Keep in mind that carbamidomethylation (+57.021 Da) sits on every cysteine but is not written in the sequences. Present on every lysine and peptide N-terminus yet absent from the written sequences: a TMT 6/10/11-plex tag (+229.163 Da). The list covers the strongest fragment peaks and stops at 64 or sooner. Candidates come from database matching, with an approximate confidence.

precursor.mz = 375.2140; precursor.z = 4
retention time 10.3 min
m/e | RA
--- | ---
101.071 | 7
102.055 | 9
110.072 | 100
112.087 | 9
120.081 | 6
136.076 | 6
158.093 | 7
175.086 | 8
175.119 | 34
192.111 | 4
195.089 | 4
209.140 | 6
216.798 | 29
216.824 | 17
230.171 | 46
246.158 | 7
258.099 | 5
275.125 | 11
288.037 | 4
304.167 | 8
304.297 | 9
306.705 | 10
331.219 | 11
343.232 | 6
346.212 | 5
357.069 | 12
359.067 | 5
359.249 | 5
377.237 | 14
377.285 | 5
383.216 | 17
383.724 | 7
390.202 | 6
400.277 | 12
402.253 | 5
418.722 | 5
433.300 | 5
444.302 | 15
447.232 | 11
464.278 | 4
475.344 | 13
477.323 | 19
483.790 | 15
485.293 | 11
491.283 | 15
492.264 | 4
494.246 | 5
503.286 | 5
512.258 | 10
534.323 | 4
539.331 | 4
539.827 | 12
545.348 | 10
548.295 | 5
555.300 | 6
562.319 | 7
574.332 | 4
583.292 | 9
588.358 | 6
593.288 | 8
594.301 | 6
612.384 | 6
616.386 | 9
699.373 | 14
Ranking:
* FNAHHGQTK	0.99
Monoisotopic mass: 1496.8254 Da
Mass error: +1.0 ppm
Intensity explained: 37%
Measured neutral mass: 1496.827 Da
Assigned peaks:
y2: 477.323
b1: 377.237
b2: 491.283
b3: 562.319
b4: 699.373
b5²⁺: 418.722
b6²⁺: 447.232
y1-NH3: 359.249
y3-NH3: 588.358
a3: 534.323
immonium Q: 101.071
immonium H: 110.072
immonium F: 120.081
whole tag: 230.171

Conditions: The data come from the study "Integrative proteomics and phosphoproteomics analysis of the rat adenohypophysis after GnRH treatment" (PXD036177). Taxon: Rattus norvegicus. Experimental condition: material: adenohypophysis; multiplexed conditions: negative control and GnRH (gonadorelin) treated. Protein cleavage by trypsin. Peptides were fragmented with HCD and the spectra were recorded on Q Exactive HF.